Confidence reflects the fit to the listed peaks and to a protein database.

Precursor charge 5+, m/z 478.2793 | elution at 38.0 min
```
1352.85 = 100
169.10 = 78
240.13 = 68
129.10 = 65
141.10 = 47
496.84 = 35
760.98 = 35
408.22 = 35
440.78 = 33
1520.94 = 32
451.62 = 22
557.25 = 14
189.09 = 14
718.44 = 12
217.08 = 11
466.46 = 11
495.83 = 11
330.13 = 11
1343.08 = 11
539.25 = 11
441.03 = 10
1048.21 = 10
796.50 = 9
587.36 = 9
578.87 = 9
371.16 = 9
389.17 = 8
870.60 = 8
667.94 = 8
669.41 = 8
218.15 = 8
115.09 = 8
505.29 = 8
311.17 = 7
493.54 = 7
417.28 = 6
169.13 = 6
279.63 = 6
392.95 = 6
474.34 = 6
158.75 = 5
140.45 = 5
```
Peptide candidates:
  SETAPAAPAAPAPVEKTPVKKKAK: 0.90
PTMs: none | Molecular formula: C107H183N29O32 | Precursor error: +0.7 ppm | Share of listed intensity explained: 58% | Protein: Histone H1.3 (H1-3, P43277) | Order taken from the database: S1-E2, T3-A4, P5-A6, P8-A9, P11-A12, P13-V14, E15-K20, A23-K24
Assignments: y1-H2O (129.10), a2 (189.09), b2 (217.08), y2 (218.15), int. APA (240.13), int. APAA (311.17), b4-H2O (371.16), b4 (389.17), int. PAAPA (408.22), y12^3+ (451.62), y4 (474.34), b6-H2O (539.25), b6 (557.25), y10^2+ (578.87), y17^3+ (587.36), y12-H2O^2+ (667.94), y14^2+ (760.98), y15^2+ (796.50), y12 (1352.85), y14 (1520.94)

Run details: The sample is from Mus musculus. Peptidomics of mouse enteroendocrine cells (FACS-purified NeuroD1/YFP-positive cells), gastrointestinal tissue and primary intestinal culture supernatants to identify novel gut-derived peptides. Designs include regional comparison along the gut, basal versus forskolin/IBMX/glucose-stimulated secretion, and lean versus high fat diet-fed mice. Selected candidate peptides were then tested in vivo for effects on glucose tolerance. These peptides were analyzed without prior protease digestion. The peptides were measured on Q Exactive.